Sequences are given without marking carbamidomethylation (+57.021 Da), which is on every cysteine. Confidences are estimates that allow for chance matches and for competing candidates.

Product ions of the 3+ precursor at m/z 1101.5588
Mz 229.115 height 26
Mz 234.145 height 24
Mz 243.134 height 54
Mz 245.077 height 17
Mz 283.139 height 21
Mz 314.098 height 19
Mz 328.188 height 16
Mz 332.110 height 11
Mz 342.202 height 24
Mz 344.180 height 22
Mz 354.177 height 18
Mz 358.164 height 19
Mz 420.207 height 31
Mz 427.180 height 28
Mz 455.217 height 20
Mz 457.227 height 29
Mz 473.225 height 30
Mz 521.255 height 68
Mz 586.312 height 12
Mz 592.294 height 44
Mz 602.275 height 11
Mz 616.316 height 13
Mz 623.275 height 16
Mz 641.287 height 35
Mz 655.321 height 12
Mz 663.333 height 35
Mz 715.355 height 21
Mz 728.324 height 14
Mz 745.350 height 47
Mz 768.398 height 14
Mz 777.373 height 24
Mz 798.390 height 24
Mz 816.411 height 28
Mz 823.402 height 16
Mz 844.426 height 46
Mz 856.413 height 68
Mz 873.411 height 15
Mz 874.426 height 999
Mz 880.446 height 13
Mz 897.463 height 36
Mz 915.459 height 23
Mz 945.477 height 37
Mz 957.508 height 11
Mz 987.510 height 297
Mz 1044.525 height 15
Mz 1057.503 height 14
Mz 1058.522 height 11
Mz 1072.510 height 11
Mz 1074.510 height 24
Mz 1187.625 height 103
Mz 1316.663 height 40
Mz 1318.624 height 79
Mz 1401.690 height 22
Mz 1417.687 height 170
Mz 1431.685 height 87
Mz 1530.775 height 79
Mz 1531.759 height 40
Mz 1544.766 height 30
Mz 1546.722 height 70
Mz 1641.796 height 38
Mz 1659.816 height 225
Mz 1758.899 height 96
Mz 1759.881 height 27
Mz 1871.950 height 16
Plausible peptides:
1. IETELETVCKDVLEVLDESLIPNAATGESK (99%)
Modifications: only the fixed ones
Monoisotopic mass: 3301.6487 Da
Share of listed intensity explained: 84%
Measured neutral mass: 3301.655 Da
Residues the ladder does not order: I1-E2, C9-D11, S19-L20, G27-E28, S29-K30
Peak identities: 234.145 y2 | 243.134 b2 | 245.077 int(DE) | 283.139 int(PNA) | 314.098 int(DES-H2O) | 328.188 int(DVL) | 332.110 int(DES) | 342.202 int(VLE) | 344.180 b3 | 354.177 int(PNAA) | 358.164 int(LDE) | 420.207 y4 | 455.217 b4-H2O | 457.227 int(DVLE) | 473.225 b4 | 521.255 y5 | 586.312 b5 | 592.294 y6 | 663.333 y7 | 715.355 b6 | 777.373 y8 | 798.390 b7-H2O | 816.411 b7 | 856.413 y9-H2O | 874.426 y9 | 897.463 b8-H2O | 915.459 b8 | 987.510 y10 | 1057.503 b9-H2O | 1058.522 b18²⁺ | 1187.625 y12 | 1316.663 y13 | 1318.624 b11 | 1417.687 b12 | 1431.685 y14 | 1530.775 b13 | 1544.766 y15 | 1641.796 b14-H2O | 1659.816 b14 | 1758.899 b15 | 1871.950 b16

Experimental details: Organism(s): Sordaria macrospora. Experimental condition: strain: R19027 (wild type); genotype: wild type; genome: PRJNA391581; material: mycelium; time: 7 days; medium: BMM liquid medium; method: trypsin digestion, pH 8. Proteolysis was carried out with trypsin.